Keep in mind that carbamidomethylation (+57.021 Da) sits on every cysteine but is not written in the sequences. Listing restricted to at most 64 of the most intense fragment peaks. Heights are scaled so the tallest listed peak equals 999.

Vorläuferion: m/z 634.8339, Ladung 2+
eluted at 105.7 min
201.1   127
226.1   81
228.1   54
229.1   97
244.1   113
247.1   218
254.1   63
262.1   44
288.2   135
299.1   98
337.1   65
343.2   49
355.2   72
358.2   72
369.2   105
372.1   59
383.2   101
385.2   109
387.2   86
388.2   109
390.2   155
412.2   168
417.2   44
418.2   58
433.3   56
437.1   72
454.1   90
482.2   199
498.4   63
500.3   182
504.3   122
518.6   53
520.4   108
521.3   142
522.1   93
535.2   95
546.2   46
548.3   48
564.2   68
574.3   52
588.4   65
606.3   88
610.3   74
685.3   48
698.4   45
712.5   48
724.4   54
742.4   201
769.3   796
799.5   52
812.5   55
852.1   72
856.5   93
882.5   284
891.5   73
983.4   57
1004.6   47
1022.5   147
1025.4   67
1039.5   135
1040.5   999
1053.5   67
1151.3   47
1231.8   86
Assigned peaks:
1040.5: y_9
769.3: y_6
882.5: y_7
482.2: b_5-H2O
500.3: b_5
1022.5: y_9-H2O
521.3: y_4
201.1: a_2
504.3: y_4-NH3
244.1: y_2
385.2: y_6++
369.2: b_4-H2O
229.1: b_2
387.2: b_4
226.1: y_2-H2O
358.2: y_3
1025.4: b_9
983.4: y_8
Candidates, best first: {"VEGTIFTYNPK": "99%"}
Formula: C59H89N13O18 | Calculated monoisotopic mass: 1267.6449 Da | Precursor mass error: +6.6 ppm | Explained intensity: 51% | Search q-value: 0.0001 | Organism: Leishmania donovani | Precursor neutral mass: 1267.653 Da | Stretches of unproven order: V1-E2, F6-T7, P10-K11

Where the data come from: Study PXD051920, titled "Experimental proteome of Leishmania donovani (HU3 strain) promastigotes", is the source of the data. The sample analysed here came from Leishmania donovani. Sample details: strain: HU3; material: promastigote cells; time: mid-logarithmic growth phase; medium: RPMI with 10% fetal bovine serum and hemin. The protease here was trypsin. Measurements were performed with LTQ Orbitrap Velos as the instrument. Fragments were measured at unit resolution, so match them within 0.5 m/z.